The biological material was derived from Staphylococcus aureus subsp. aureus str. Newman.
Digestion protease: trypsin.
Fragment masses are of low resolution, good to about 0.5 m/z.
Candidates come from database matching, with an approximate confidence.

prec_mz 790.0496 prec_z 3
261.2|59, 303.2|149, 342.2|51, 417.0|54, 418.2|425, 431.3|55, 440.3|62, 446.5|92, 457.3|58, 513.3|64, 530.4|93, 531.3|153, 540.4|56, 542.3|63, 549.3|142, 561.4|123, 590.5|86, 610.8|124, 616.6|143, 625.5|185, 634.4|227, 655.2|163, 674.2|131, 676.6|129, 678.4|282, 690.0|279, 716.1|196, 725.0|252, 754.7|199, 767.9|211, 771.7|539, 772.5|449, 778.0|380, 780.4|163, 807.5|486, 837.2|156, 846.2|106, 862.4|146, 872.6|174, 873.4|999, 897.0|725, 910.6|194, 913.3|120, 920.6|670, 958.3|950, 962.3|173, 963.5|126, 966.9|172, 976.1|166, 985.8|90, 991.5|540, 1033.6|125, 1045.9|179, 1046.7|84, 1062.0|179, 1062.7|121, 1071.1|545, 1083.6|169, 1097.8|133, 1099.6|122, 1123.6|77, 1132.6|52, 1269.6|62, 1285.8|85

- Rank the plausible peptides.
  NIPTSKEETVSVYLEEMDQR
Est. probability: 99%
Not ruled out: nothing close

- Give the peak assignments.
  y2+	303.2
y3+	418.2
b5+	513.3
y4-H2O+	531.3
y8++	542.3
y4+	549.3
b12-H2O++	634.4
y5+	678.4
b13-H2O++	716.1
b13++	725.0
y6+	807.5
b15-H2O++	837.2
b15++	846.2
b16++	910.6
y7+	920.6
b17++	976.1
b18++	1033.6
y18++	1071.1
y8+	1083.6
b19++	1097.8
b10+	1099.6
y10+	1269.6
b12+	1285.8

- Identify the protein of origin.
  Bifunctional protein PyrR (pyrR, A6QG99), residues 150 to 169.